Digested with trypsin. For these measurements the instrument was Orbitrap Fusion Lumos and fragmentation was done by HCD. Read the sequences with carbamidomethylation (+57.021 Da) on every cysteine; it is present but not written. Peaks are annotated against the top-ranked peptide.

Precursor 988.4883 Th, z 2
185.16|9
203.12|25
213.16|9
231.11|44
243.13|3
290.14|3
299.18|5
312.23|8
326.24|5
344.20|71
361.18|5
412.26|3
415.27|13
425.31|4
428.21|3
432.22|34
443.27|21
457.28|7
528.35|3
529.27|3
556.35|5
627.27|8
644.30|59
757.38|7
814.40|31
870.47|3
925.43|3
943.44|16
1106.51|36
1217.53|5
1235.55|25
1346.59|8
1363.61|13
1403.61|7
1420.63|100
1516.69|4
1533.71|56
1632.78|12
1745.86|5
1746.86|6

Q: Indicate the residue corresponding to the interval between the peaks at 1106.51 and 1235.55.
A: Gap 129.04: glutamate (E), residue mass 129.04.

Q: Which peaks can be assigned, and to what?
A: {"VL-CO internal": 185.16, "a_2": 203.12, "VL internal": 213.16, "b_2": 231.11, "y_2": 290.14, "VLV internal": 312.23, "LVL internal": 326.24, "b_3": 344.20, "y_3": 361.18, "a_4": 415.27, "VLVL internal": 425.31, "LGQE internal": 428.21, "y_4": 432.22, "b_4": 443.27, "a_5": 528.35, "b_5": 556.35, "y_6-NH3": 627.27, "y_6": 644.30, "y_7": 757.38, "y_8": 814.40, "b_8": 870.47, "y_9-H2O": 925.43, "y_9": 943.44, "y_10": 1106.51, "y_11-H2O": 1217.53, "y_11": 1235.55, "y_12-NH3": 1346.59, "y_12": 1363.61, "y_13-NH3": 1403.61, "y_13": 1420.63, "y_14-NH3": 1516.69, "y_14": 1533.71, "y_15": 1632.78, "y_16": 1745.86, "y_16 M+1": 1746.86}

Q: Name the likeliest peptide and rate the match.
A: MVLVLGQEYEGLPDAARD (99%)

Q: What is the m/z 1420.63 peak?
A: Ion y_13 is the peak at m/z 1420.63: the last 13 residues (GQEYEGLPDAARD), charge 1+.